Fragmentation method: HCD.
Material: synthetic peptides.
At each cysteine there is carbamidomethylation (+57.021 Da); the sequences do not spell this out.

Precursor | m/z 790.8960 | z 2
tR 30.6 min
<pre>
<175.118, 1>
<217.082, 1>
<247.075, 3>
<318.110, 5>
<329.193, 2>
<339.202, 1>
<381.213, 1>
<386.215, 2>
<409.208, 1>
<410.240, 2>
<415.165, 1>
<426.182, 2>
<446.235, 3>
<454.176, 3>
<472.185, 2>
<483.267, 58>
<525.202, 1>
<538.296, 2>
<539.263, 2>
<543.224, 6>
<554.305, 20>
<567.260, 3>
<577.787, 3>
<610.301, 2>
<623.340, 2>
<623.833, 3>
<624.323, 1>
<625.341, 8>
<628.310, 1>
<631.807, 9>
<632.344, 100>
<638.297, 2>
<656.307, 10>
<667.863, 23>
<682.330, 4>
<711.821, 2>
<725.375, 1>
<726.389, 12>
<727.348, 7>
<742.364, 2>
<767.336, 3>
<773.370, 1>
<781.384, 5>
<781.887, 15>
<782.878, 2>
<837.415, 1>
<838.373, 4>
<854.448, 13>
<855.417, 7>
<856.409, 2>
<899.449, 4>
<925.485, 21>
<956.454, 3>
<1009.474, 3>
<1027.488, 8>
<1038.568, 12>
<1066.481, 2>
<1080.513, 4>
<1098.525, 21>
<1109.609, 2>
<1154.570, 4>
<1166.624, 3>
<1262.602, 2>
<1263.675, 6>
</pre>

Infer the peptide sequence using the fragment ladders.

The 2+ precursor at m/z 790.8960 corresponds to a neutral mass of 1579.777 Da.

y ions, from the C-terminus, starting at water plus a proton (19.018):
y1 175.118: +156.100 = R
y3 329.193: +154.075 = a gap that fits G + P (order open)
y4 386.215: +57.022 = G
y5 483.267: +97.052 = P
y6 554.305: +71.038 = A
y7 625.341: +71.036 = A
y8 726.389: +101.048 = T
y9 854.448: +128.059 = Q
y10 925.485: +71.037 = A
y11 1038.568: +113.083 = L/I
y12 1109.609: +71.041 = A
y13 1166.624: +57.015 = G
y14 1263.675: +97.051 = P
Beyond the last y ion, up to the whole peptide (MH+): 317.11 = a gap that fits M + W (order open)

b ladder as read from the N-terminus, with a proton (1.007) as the base:
b2 247.075: +246.068 = a gap that fits D + M (order open)
b3 318.110: +71.035 = A
b4 415.165: +97.055 = P
b5 472.185: +57.020 = G
b6 543.224: +71.039 = A
b7 656.307: +113.083 = L/I
b8 727.348: +71.041 = A
b10 956.454: +229.106 = a gap that fits Q + T (order open)
b11 1027.488: +71.034 = A
b12 1098.525: +71.037 = A

The steps fix {246.068}APGALAQTAAPG{154.075}R, where a mass stands for residues that they leave open. Mass does not tell L from I, so L stands for either.

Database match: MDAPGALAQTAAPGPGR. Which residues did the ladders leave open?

246.068 = MD (calculated 246.067)
154.075 = PG (calculated 154.074)
Total: 1579.778 Da calculated, 1579.777 Da from the precursor.

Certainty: almost certain, 99%
Fragment matches: 175.12 -> y1 | 247.08 -> b2 | 318.11 -> b3 | 329.19 -> y3 | 339.20 -> PGAL internal | 386.22 -> y4 | 410.24 -> PGALA internal | 415.17 -> b4 | 454.18 -> b5-18 | 472.19 -> b5 | 483.27 -> y5 | 538.30 -> PGALAQ internal | 543.22 -> b6 | 554.31 -> y6 | 623.34 -> y14-18^2+ | 623.83 -> y14-17^2+ | 625.34 -> y7 | 628.31 -> a7 | 632.34 -> y14^2+ | 638.30 -> b7-18 | 656.31 -> b7 | 667.86 -> y15^2+ | 725.38 -> y16^2+ | 726.39 -> y8 | 727.35 -> b8 | 781.89 -> parent-18^2+ | 837.42 -> y9-17 | 838.37 -> b9-17 | 854.45 -> y9 | 925.49 -> y10 | 956.45 -> b10 | 1009.47 -> b11-18 | 1027.49 -> b11 | 1038.57 -> y11 | 1080.51 -> b12-18 | 1098.53 -> b12 | 1109.61 -> y12 | 1166.62 -> y13 | 1263.68 -> y14